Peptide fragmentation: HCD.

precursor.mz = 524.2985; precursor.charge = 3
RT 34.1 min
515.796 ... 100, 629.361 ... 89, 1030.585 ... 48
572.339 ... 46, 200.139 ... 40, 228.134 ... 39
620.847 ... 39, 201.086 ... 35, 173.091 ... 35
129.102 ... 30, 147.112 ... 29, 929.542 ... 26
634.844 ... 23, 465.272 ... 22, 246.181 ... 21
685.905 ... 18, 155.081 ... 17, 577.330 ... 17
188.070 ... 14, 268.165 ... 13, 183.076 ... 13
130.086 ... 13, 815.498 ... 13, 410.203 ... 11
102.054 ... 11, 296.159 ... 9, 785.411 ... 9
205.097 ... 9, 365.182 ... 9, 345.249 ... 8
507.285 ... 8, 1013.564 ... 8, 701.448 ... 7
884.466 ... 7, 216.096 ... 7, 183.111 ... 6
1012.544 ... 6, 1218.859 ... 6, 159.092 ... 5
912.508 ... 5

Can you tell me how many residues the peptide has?
Peptide length = 14 residues.

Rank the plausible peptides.
EAINITNNEKVVVK 99%

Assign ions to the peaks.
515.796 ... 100 [y9++], 629.361 ... 89 [y11++], 1030.585 ... 48 [y9]
572.339 ... 46 [y10++], 200.139 ... 40 [int IN-CO], 228.134 ... 39 [int IN]
620.847 ... 39 [y11-NH3++], 201.086 ... 35 [b2], 173.091 ... 35 [a2]
129.102 ... 30 [y1-H2O], 147.112 ... 29 [y1], 929.542 ... 26 [y8]
634.844 ... 23 [?], 465.272 ... 22 [y8++], 246.181 ... 21 [y2]
685.905 ... 18 [y12++], 155.081 ... 17 [?], 577.330 ... 17 [?]
188.070 ... 14 [?], 268.165 ... 13 [?], 183.076 ... 13 [b2-H2O]
130.086 ... 13 [y1-NH3], 815.498 ... 13 [y7], 410.203 ... 11 [b4-H2O]
102.054 ... 11 [a1], 296.159 ... 9 [b3-H2O], 785.411 ... 9 [?]
205.097 ... 9 [?], 365.182 ... 9 [?], 345.249 ... 8 [y3]
507.285 ... 8 [y9-NH3++], 1013.564 ... 8 [y9-NH3], 701.448 ... 7 [y6]
884.466 ... 7 [?], 216.096 ... 7 [int TN], 183.111 ... 6 [?]
1012.544 ... 6 [?], 1218.859 ... 6 [?], 159.092 ... 5 [?]
912.508 ... 5 [y8-NH3]

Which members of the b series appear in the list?
b2.

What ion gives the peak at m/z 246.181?
m/z 246.181 is y2: the last 2 residues (VK), charge 1+.

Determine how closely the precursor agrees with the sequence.
Theoretical m/z = 524.2982, thus error = +0.7 ppm.

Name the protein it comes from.
Casein kinase II subunit alpha (CSNK2A1, P68400), residues 55 to 68; number of other genes with the same peptide: 1.